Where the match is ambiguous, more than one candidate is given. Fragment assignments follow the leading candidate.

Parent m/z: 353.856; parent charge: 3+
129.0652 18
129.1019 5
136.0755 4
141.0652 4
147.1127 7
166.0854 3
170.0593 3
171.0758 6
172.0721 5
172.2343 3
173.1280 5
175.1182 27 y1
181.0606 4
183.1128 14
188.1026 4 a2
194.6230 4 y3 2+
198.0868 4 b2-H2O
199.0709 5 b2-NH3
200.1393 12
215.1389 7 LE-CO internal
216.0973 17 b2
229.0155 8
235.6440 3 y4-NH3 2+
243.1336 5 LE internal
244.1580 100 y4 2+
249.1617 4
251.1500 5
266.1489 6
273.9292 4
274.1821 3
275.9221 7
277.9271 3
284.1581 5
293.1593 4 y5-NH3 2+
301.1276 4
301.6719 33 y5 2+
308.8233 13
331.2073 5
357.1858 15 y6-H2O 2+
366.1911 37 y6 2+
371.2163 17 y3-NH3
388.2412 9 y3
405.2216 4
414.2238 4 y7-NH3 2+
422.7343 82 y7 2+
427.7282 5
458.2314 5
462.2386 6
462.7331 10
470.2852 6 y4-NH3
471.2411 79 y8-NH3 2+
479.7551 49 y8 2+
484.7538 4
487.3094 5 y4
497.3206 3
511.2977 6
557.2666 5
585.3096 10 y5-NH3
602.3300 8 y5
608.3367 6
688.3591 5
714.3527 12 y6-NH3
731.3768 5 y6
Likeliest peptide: TNLEDVGRR 0.99
Elemental formula: C42H74N16O16
Calculated monoisotopic mass: 1058.5469 Da
Bonds covered: 7 of 8
Protein's organism: Homo sapiens
Precursor neutral mass: 1058.546 Da

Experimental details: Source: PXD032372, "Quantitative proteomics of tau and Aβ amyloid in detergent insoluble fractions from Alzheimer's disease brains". The specimen is from Homo sapiens. Sample conditions: material: frontal cortex; clinical group: Alzheimer's disease. The protease here was trypsin. Acquisition: HCD on Orbitrap Eclipse.